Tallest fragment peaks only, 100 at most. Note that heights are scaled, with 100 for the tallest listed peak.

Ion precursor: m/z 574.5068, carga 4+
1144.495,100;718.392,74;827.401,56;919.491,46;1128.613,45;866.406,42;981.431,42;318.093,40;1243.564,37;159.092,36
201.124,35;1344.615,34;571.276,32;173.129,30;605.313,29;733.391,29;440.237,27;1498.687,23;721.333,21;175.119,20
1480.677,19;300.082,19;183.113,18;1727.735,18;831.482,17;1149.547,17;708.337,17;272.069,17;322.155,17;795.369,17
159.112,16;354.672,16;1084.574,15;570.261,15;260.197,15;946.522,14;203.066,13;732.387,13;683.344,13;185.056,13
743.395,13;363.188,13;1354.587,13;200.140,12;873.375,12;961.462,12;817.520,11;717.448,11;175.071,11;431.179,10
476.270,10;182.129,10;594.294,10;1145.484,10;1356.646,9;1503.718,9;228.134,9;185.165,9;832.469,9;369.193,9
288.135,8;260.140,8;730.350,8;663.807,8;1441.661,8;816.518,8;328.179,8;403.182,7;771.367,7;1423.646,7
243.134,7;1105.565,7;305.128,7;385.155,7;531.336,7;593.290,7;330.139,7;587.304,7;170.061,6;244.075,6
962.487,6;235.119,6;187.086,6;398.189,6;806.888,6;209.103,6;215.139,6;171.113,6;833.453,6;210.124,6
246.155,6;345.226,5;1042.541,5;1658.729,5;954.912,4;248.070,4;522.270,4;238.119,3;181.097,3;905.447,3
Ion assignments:
y1 175.119
y2 246.155
y4 440.237
y5 571.276
y6 708.337
y6^2 354.672
y7 795.369
y7^2 398.189
y8 866.406
y9 981.431
y10 1144.495
y11 1243.564
y12 1344.615
y13 1441.661
y13^2 721.333
y14 1498.687
y15 1658.729
y16^2 873.375
y17^2 954.912
b2 201.124
y12-H2O^2 663.807
y13-H2O 1423.646
y14-H2O 1480.677
y16-H2O 1727.735
b2-H2O 183.113
b3-H2O 369.193
a2 173.129
internal HA 209.103
internal SC(+57.02) 248.070
internal TW-CO 260.140
internal TW 288.135
imm W 159.092
Top candidate: VTWYSC(+57.02)GPTVYDASHMGHAR
Estimated confidence: 99%
PTMs: carbamidomethylation on C6; Elemental formula: C100H143N29O30S2; Monoisotopic mass: 2293.9997 Da; Explained intensity: 43%; Bonds covered: 17 of 19; Observed mass: 2293.998 Da

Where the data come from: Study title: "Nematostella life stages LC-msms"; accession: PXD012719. The sample material stems from Nematostella vectensis. The proteins had been digested by trypsin. MS used: Q Exactive. Peaks come from MaxQuant's processed lists, in which most multiply charged fragments are given as 1+.